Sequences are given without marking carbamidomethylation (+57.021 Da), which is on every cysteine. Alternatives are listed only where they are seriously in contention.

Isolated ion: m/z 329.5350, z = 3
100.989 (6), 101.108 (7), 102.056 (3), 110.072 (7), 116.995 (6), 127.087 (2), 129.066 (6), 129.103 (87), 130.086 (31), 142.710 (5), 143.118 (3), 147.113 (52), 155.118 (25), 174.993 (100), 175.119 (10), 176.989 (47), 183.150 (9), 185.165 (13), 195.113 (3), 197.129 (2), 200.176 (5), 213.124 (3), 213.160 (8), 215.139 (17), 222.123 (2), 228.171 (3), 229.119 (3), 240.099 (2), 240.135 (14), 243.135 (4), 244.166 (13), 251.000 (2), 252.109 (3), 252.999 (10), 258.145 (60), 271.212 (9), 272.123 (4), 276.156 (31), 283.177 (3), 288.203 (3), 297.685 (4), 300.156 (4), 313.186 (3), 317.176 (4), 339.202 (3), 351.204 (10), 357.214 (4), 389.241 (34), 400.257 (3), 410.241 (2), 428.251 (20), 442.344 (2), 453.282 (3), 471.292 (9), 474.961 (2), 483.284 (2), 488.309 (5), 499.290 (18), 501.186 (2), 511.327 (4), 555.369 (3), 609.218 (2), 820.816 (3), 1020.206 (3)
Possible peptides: {"KVEAAVIEK": 0.99}
Chemical formula: C44H79N11O14 | Theoretical neutral mass: 985.5808 Da | Precursor mass error: +2.4 ppm | Matched intensity: 50% | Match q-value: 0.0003 | Protein match: Lipoprotein (TPE_2481, S6A1W7) | Protein positions: 300-308 | Observed mass: 985.583 Da | Residues whose order the peaks leave open: K1-V2
Assigned peaks: 101.108 (a1), 102.056 (imm(E)), 129.103 (y1-H2O), 130.086 (y1-NH3), 147.113 (y1), 200.176 (a2), 228.171 (b2), 258.145 (y2-H2O), 272.123 (internal EAA), 276.156 (y2), 300.156 (internal VEA), 339.202 (b3-H2O), 357.214 (b3), 389.241 (y3), 400.257 (a4), 410.241 (b4-H2O), 428.251 (b4), 471.292 (a5), 488.309 (y4), 499.290 (b5)

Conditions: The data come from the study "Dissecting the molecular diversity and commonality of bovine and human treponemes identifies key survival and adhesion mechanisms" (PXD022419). Cleavage enzyme: trypsin. Instrument | Q Exactive.